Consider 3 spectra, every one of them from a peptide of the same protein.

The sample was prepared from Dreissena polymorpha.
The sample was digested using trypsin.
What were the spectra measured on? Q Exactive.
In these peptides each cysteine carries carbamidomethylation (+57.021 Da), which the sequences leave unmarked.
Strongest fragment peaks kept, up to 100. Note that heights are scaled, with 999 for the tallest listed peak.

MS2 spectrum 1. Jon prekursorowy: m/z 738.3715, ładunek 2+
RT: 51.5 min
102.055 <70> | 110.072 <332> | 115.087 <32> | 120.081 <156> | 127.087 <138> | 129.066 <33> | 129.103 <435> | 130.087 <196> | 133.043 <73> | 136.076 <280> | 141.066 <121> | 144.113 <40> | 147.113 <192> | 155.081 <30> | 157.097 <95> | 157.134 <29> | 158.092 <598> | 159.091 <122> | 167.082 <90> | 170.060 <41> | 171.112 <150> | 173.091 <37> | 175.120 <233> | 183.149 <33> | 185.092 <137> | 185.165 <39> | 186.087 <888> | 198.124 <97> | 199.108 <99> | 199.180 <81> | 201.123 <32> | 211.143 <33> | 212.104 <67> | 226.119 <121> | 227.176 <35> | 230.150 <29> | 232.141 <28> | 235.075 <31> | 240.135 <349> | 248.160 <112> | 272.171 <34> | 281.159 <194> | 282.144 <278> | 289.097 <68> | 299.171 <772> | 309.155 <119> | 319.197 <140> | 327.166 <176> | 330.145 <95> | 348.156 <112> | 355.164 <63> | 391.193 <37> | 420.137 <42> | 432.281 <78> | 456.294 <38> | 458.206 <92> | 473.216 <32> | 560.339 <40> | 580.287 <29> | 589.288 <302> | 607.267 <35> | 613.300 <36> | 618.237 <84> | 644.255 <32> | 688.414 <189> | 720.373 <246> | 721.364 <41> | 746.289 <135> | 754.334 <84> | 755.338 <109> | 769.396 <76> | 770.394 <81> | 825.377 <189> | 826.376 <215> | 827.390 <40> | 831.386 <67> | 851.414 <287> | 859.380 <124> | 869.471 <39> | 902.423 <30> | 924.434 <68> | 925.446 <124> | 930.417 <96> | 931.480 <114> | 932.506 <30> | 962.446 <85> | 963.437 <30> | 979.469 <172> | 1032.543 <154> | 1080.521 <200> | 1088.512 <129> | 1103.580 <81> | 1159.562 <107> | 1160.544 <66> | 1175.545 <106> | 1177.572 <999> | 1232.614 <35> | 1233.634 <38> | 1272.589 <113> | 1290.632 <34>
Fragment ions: [(129.103, "y_1-H2O"), (130.087, "y_1-NH3"), (133.043, "C(cam) immonium"), (147.113, "y_1"), (155.081, "internal AT-H2O"), (158.092, "a_2"), (171.112, "internal PT-CO"), (173.091, "internal AT"), (183.149, "internal LP-CO"), (186.087, "b_2"), (199.108, "internal PT"), (211.143, "internal LP"), (230.150, "y_2-H2O"), (248.160, "y_2"), (281.159, "b_3-H2O"), (282.144, "b_3-NH3"), (289.097, "internal CQ"), (299.171, "b_3"), (309.155, "internal PTQ-H2O"), (319.197, "y_3"), (327.166, "internal PTQ"), (420.137, "internal QMC"), (432.281, "y_4"), (458.206, "internal PTQM"), (473.216, "internal CQLA"), (560.339, "y_5"), (580.287, "y_10-H2O 2+"), (589.288, "y_10 2+"), (618.237, "internal PTQMC"), (720.373, "y_6"), (851.414, "y_7"), (962.446, "y_8-NH3"), (979.469, "y_8"), (1080.521, "y_9"), (1159.562, "y_10-H2O"), (1160.544, "y_10-NH3"), (1177.572, "y_10")]
Rank 1: NALPTQMCQLATK [99%]
Probable co-eluting peptide: TTPSYVAFTDSER/2 at m/z 737.35, with y_1 175.120, y_3 391.193, y_5 607.267, y_6 754.334, y_7 825.377

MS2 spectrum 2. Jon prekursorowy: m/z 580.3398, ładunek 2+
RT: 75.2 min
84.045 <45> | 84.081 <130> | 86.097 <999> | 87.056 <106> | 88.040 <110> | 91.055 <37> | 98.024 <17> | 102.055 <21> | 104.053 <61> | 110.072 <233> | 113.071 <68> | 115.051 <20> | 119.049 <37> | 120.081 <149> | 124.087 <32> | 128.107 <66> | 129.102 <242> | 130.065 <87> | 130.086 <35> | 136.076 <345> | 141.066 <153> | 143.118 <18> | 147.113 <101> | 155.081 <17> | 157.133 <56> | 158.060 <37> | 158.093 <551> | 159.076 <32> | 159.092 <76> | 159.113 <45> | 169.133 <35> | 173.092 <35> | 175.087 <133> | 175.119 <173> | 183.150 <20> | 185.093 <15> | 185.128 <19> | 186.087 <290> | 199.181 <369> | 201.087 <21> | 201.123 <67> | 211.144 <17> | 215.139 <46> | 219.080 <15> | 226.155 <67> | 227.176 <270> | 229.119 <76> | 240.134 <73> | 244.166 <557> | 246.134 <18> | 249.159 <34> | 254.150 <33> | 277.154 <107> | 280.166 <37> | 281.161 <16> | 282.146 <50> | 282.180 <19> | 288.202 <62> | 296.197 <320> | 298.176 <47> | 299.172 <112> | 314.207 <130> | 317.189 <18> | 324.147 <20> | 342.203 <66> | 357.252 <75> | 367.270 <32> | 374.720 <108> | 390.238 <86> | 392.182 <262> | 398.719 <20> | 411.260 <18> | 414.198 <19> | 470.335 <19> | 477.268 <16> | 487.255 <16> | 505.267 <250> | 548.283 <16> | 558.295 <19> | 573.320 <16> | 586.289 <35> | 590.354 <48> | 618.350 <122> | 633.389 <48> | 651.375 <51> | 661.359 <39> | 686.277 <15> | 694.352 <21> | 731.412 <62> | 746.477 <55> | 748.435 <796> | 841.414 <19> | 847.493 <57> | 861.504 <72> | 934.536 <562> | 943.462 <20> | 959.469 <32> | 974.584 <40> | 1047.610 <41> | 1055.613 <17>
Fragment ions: [(84.081, "K-NH3 immonium"), (86.097, "L/I immonium"), (87.056, "a_1"), (88.040, "D immonium"), (129.102, "y_1-H2O"), (130.086, "y_1-NH3"), (136.076, "Y immonium"), (147.113, "y_1"), (158.093, "a_2"), (186.087, "b_2"), (226.155, "y_2-H2O"), (244.166, "y_2"), (281.161, "b_3-H2O"), (282.146, "b_3-NH3"), (299.172, "b_3"), (342.203, "internal LDL"), (357.252, "y_3"), (390.238, "internal LYL"), (392.182, "internal DLY"), (414.198, "b_4"), (470.335, "y_4"), (505.267, "internal LDLY"), (633.389, "y_5"), (746.477, "y_6"), (861.504, "y_7"), (974.584, "y_8")]
Rank 1: NALDLYLIPK [99%]

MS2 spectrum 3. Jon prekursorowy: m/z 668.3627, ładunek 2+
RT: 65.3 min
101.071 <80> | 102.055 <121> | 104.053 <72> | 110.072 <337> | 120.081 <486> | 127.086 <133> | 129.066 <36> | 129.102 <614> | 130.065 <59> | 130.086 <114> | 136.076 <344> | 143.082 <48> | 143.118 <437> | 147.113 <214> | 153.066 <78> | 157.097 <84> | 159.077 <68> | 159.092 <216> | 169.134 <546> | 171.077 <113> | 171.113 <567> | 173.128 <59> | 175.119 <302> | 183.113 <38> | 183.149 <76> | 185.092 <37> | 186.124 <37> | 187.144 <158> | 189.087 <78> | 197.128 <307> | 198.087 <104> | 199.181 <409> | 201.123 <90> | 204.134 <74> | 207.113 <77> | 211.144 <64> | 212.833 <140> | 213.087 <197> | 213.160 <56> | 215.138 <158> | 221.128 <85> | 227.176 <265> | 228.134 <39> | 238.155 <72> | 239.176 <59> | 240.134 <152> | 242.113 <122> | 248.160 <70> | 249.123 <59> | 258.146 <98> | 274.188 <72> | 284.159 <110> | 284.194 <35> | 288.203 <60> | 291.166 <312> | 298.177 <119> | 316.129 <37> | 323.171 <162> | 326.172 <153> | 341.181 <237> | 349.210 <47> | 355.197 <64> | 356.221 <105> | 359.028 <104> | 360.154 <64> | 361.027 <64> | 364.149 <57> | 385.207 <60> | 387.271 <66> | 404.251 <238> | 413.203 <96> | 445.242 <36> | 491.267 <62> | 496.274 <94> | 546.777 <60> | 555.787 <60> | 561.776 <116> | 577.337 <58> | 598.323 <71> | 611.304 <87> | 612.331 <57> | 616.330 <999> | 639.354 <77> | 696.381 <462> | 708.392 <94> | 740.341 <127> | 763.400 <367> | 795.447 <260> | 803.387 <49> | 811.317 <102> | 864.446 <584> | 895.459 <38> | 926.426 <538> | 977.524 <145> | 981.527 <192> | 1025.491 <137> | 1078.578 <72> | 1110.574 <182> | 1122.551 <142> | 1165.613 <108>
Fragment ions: [(120.081, "F immonium"), (129.102, "y_1-H2O"), (130.086, "y_1-NH3"), (143.118, "a_2"), (147.113, "y_1"), (171.113, "b_2"), (186.124, "y_2-H2O"), (204.134, "y_2"), (240.134, "b_3-H2O"), (258.146, "b_3"), (291.166, "y_3"), (326.172, "internal PDI"), (341.181, "b_4-H2O"), (360.154, "internal FPD"), (404.251, "y_4"), (413.203, "internal PDIS"), (598.323, "y_6-H2O"), (616.330, "y_6"), (763.400, "y_7"), (864.446, "y_8"), (977.524, "y_9"), (1078.578, "y_10"), (1165.613, "y_11")]
Rank 1: VASTITFPDISGK [99%]
Probable co-eluting peptide: GSAPVWEDFTTK/2 at m/z 669.32, with y_2 248.160, y_3 349.210, y_4 496.274, y_5 611.304, y_6 740.341, y_7 926.426, y_8 1025.491, y_9 1122.551

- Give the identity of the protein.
  Bactericidal permeability-increasing protein (DPMN_169894, A0A9D4DYI6).

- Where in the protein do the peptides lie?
  VASTITFPDISGK (58-70), NALPTQMCQLATK (191-203), NALDLYLIPK (439-448).

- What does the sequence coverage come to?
  Residues covered: 36; residues in the protein: 518; coverage: 7%.